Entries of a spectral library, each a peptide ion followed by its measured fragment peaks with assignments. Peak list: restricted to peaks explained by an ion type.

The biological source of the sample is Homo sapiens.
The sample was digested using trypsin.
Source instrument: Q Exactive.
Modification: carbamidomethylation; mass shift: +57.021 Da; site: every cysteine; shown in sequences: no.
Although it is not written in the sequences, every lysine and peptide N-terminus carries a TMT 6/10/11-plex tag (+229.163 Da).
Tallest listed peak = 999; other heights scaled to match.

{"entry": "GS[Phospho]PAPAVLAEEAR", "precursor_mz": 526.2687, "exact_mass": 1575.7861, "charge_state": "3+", "ms2": [[141.10, 394, "internal-PA-CO"], [158.09, 222, "y1-NH3"], [169.10, 659, "internal-PA"], [173.09, 77, "internal-AE-CO"], [175.12, 426, "y1"], [185.13, 71, "internal-LA"], [201.09, 162, "internal-AE"], [229.13, 90, "y2-NH3"], [230.17, 223, "cleaved tag"], [246.16, 471, "y2"], [268.17, 220, "internal-PAV"], [287.19, 111, "b1"], [330.13, 96, "internal-AEE"], [356.21, 999, "b2-H3PO4"], [375.20, 214, "y3"], [453.26, 274, "b3-H3PO4"], [454.19, 454, "b2"], [504.24, 148, "y4"], [524.30, 220, "b4-H3PO4"], [575.28, 590, "y5"], [594.28, 333, "a4"], [622.28, 578, "b4"], [688.36, 480, "y6"], [692.39, 92, "b6-H3PO4"], [787.43, 299, "y7"], [790.37, 135, "b6"], [791.46, 86, "b7-H3PO4"], [858.46, 216, "y8"], [955.51, 213, "y9"]]}
Chance of being right: 99%

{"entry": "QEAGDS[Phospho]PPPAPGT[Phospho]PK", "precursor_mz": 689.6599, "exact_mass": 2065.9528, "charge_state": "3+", "ms2": [[155.08, 63, "internal-PG"], [195.11, 59, "internal-PP"], [230.17, 570, "cleaved tag"], [237.17, 255, "y2++"], [266.15, 67, "internal-PPA"], [278.69, 134, "y3-H3PO4++"], [307.20, 144, "y4-H3PO4++"], [330.23, 76, "a1"], [336.09, 91, "internal-PGT[Phospho]"], [355.72, 63, "y5-H3PO4++"], [358.23, 175, "b1"], [376.28, 396, "y1"], [404.71, 57, "y5++"], [459.28, 57, "a2"], [473.33, 999, "y2"], [487.27, 269, "b2"], [488.29, 83, "y8-H3PO4++"], [556.37, 276, "y3-H3PO4"], [558.31, 266, "b3"], [613.39, 161, "y4-H3PO4"], [615.33, 267, "b4"], [710.44, 276, "y5-H3PO4"], [730.36, 126, "b5"], [781.48, 38, "y6-H3PO4"], [799.38, 647, "b6-H3PO4"], [878.53, 54, "y7-H3PO4"], [896.43, 236, "b7-H3PO4"], [993.49, 36, "b8-H3PO4"]]}
Chance of being right: 99%

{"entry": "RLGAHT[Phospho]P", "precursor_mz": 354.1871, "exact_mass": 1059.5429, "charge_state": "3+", "ms2": [[110.07, 999, "imm(H)"], [112.09, 39, "imm(R-NH3)"], [116.07, 500, "y1"], [193.64, 103, "b1++"], [199.11, 107, "y2-H3PO4"], [209.10, 25, "internal-AH"], [230.17, 106, "cleaved tag"], [278.69, 124, "b3++"], [314.21, 112, "b4++"], [321.53, 82, "prec-H3PO4+++"], [336.17, 55, "y3-H3PO4"], [382.74, 133, "b5++"], [386.27, 37, "b1"], [424.26, 80, "b6-H3PO4++"], [464.22, 34, "y5-H3PO4"], [482.33, 74, "b2-NH3"], [539.35, 262, "b3-NH3"], [556.38, 92, "b3"], [599.42, 168, "a4"], [610.39, 285, "b4-NH3"], [627.41, 212, "b4"]]}
Chance of being right: 99%

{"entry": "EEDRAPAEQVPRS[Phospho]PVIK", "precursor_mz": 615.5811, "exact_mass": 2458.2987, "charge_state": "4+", "ms2": [[112.09, 161, "imm(R-NH3)"], [230.17, 826, "cleaved tag"], [331.22, 214, "a1"], [376.27, 833, "y1"], [380.19, 539, "b4++"], [488.25, 205, "b2"], [489.36, 537, "y2"], [536.62, 232, "b12+++"], [564.28, 567, "b8++"], [588.43, 118, "y3"], [591.09, 163, "prec-H3PO4++++"], [603.28, 472, "b3"], [628.31, 999, "b9++"], [677.84, 461, "b10++"], [685.48, 783, "y4"], [742.35, 236, "b4-NH3"], [754.50, 167, "y5-H3PO4"], [766.46, 225, "y12-H3PO4++"], [802.42, 195, "a5"], [813.39, 262, "b5-NH3"], [830.42, 128, "b5"]]}
Chance of being right: 99%

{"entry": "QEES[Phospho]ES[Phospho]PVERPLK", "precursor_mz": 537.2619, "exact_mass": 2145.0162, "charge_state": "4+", "ms2": [[230.17, 897, "cleaved tag"], [293.71, 111, "y3++"], [330.23, 332, "a1"], [356.56, 83, "y7+++"], [358.23, 999, "b1"], [363.25, 84, "y4-NH3++"], [371.76, 287, "y4++"], [376.27, 525, "y1"], [436.28, 524, "y5++"], [459.28, 281, "a2"], [470.24, 85, "b2-NH3"], [485.82, 974, "y6++"], [487.27, 819, "b2"], [489.36, 139, "y2"], [534.34, 651, "y7++"], [568.85, 176, "y8-H3PO4++"], [586.41, 696, "y3"], [588.32, 144, "a3"], [616.31, 200, "b3"], [685.33, 130, "b4-H3PO4"], [725.48, 100, "y4-NH3"]]}
Chance of being right: 99%